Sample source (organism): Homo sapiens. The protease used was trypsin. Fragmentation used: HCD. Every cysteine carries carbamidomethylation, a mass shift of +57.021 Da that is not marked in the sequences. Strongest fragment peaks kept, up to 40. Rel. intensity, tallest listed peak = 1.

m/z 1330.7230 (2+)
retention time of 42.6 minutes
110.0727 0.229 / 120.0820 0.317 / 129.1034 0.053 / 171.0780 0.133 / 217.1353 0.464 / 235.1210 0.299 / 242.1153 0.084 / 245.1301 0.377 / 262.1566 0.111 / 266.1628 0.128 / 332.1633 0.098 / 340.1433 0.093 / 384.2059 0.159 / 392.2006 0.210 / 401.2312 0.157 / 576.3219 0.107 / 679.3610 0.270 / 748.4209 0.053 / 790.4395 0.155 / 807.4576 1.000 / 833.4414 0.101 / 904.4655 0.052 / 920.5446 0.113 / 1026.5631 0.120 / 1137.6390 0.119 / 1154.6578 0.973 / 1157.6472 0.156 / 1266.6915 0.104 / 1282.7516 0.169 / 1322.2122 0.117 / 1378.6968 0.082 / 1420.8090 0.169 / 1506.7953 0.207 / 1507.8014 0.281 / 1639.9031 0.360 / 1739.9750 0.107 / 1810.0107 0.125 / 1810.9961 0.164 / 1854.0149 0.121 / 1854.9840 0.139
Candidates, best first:
#1 TSASPFFLAVGYHKPHIPFRYPK 90%
Modifications: none
Formula: C130H186N32O29
Matched intensity: 79%
Bond coverage: 7 of 22
Protein match: Iduronate 2-sulfatase (IDS, P22304)
Location: 214-236
Order taken from the database: T1-S4, P5-L8, A9-V10, G11-H13, P15-H16, P18-K23
Ions assigned: 110.0727 -> Imm-H, 120.0820 -> Imm-F, 129.1034 -> y1-H2O+, 171.0780 -> b2-H2O+, 217.1353 -> int PF-CO, 235.1210 -> int PH, 242.1153 -> b3-H2O+, 245.1301 -> int PF, 266.1628 -> int HK, 332.1633 -> int SPF, 392.2006 -> int PFF, 401.2312 -> int PFR, 576.3219 -> int PFFLA, 790.4395 -> y6-NH3+, 807.4576 -> y6+, 904.4655 -> b9-H2O+, 920.5446 -> y7+, 1137.6390 -> y9-NH3+, 1154.6578 -> y9+, 1157.6472 -> y19++, 1282.7516 -> y10+, 1322.2122 -> p-NH3++, 1378.6968 -> b13+, 1506.7953 -> b14+, 1507.8014 -> b14+ M+1, 1639.9031 -> y13+, 1810.0107 -> y15+